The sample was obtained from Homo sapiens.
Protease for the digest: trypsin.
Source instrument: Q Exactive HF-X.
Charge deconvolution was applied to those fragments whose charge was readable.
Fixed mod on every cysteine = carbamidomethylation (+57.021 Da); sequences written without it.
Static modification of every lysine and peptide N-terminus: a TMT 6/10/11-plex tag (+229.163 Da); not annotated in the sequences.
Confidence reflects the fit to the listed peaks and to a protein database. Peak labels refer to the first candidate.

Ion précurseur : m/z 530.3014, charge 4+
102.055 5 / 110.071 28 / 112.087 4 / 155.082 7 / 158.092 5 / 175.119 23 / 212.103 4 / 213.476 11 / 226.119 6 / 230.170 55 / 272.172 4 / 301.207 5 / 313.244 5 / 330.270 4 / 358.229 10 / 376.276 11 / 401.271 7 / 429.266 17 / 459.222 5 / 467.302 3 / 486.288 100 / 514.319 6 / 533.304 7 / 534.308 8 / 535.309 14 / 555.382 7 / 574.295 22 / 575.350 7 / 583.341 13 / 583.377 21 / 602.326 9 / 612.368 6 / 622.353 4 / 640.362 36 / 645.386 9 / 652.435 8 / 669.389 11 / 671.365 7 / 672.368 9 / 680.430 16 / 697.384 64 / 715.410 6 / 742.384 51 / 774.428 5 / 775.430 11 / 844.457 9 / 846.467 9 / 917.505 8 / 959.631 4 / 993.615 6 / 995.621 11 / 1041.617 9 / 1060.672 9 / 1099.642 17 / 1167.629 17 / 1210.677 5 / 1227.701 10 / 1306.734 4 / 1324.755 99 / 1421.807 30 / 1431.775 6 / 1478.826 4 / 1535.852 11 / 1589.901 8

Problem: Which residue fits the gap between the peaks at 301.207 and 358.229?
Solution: The observed gap, 57.022, agrees with the residue mass of glycine (G), 57.021.

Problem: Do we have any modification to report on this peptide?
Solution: Modifications to report: none.

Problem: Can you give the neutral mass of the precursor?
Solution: The neutral mass is 2117.176 Da, from (m/z − 1.00728) × 4.

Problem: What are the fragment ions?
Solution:
m/z 175.12: y1 +R
m/z 574.30: y5
m/z 742.38: y7 +PA
m/z 1099.64: y8 +K
m/z 1227.70: y9 +Q
m/z 1324.76: y10 +P
m/z 1421.81: y11 +P
m/z 1478.83: y12 +G
m/z 1535.85: y13 +G
m/z 301.21: b1 +A
m/z 358.23: b2 +G
m/z 429.27: b3 +A
m/z 486.29: b4 +G
m/z 583.34: b5 +P
m/z 640.36: b6 +G
m/z 697.38: b7 +G
m/z 158.09: y1-NH3
m/z 1210.68: y9-NH3
m/z 1306.73: y10-H2O
m/z 622.35: b6-H2O
m/z 401.27: a3
m/z 612.37: a6
m/z 669.39: a7
m/z 155.08: GP internal
m/z 212.10: GPG internal
m/z 226.12: PQ internal
m/z 583.38: PQK internal
m/z 680.43: PPQK internal
m/z 112.09: immonium R-NH3
m/z 230.17: tag ion

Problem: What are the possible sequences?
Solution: AGAGPGGPPQKPAPSSQR [confident, 99%]

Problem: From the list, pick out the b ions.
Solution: b1, b2, b3, b4, b5, b6 and b7.

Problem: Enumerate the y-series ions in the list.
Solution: y1, y5, y7, y8, y9, y10, y11, y12 and y13.